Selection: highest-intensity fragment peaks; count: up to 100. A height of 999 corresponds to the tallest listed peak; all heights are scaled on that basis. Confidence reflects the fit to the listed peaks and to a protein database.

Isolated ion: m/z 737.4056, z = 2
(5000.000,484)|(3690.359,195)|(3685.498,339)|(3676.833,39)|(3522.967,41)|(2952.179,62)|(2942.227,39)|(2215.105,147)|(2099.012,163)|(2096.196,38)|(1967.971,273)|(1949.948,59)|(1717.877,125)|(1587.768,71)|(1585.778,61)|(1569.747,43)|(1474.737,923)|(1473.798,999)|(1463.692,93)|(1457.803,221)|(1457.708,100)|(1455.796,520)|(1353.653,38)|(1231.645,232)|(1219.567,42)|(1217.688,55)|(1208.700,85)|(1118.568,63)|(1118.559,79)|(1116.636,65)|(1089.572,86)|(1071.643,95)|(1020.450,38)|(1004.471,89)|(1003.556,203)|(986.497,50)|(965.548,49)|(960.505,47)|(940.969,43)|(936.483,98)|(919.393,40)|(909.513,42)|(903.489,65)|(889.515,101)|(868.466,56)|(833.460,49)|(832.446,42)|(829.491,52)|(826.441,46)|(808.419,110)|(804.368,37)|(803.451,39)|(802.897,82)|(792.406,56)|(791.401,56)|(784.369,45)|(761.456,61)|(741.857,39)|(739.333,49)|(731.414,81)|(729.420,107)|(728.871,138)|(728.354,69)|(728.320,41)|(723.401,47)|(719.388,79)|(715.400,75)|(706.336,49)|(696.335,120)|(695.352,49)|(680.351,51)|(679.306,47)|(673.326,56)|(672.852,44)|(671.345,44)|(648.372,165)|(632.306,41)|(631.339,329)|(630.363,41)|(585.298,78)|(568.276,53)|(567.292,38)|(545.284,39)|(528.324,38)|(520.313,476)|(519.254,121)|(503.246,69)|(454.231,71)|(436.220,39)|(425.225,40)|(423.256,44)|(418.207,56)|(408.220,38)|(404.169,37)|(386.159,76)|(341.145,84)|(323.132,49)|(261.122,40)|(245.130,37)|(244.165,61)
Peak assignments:
341.145 b3-NH3
423.256 y3
454.231 b4-NH3
520.313 y4
567.292 b5-H2O
568.276 b5-NH3
585.298 b5
631.339 y5-NH3
648.372 y5
695.352 b6-H2O
696.335 b6-NH3
761.456 y6
826.441 b7
889.515 y7
936.483 b8-H2O
1003.556 y8
1116.636 y9
1217.688 y10
1473.798 precursor
Peptide call: QQTLNQLQPYLK [confident]
Molecular formula: C66H108N18O20
Calculated mass: 1472.7987 Da
Mass error: -1.4 ppm
Intensity explained: 29%
Backbone bonds with an ion: 8 of 11
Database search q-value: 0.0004

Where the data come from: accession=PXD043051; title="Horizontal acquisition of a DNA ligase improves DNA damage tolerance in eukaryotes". Sample source (organism): Adineta vaga. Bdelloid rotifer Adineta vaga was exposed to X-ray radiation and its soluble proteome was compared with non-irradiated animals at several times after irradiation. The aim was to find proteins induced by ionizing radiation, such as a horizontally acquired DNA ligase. Sample details: material: whole animal soluble protein extract. Protease for the digest: trypsin. The data come from timsTOF Pro.